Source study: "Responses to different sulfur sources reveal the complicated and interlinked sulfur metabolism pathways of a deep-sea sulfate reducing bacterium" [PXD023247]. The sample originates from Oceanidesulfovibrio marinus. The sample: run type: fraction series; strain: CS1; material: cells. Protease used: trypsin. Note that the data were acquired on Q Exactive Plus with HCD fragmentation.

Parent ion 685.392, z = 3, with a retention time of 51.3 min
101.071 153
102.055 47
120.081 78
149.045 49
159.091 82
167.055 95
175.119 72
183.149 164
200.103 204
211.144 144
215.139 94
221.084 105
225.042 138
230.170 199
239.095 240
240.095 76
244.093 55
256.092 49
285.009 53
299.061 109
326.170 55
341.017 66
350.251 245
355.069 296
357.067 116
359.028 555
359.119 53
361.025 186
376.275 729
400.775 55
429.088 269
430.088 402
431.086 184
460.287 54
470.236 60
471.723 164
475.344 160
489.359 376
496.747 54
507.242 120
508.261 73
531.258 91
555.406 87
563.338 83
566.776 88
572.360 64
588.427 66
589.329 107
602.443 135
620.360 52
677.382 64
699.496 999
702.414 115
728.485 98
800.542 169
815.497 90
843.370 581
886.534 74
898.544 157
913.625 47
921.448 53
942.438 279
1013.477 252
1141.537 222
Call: (+229.16)-YDYGDVAQLTPLIK(+229.16) [0.99]
Molecular formula: C90[13C]8H154N18[15N]2O27 | Calculated monoisotopic mass: 2053.1501 Da | Matched intensity: 43% | Backbone bonds with an ion: 10 of 13 | Source protein: Tryptophan synthase beta chain (trpB, A0ABX6NIE9) | Location: 305-318 | Species: Oceanidesulfovibrio marinus | Neutral mass: 2053.154 Da
Assigned peaks: 101.071 [imm Q], 230.170 [whole tag], 350.251 [y(4)++], 376.275 [y(1)+], 400.775 [y(5)++], 489.359 [y(2)+], 508.261 [b(2)+], 602.443 [y(3)+], 699.496 [y(4)+], 800.542 [y(5)+], 843.370 [b(5)+], 913.625 [y(6)+], 942.438 [b(6)+], 1013.477 [b(7)+], 1141.537 [b(8)+]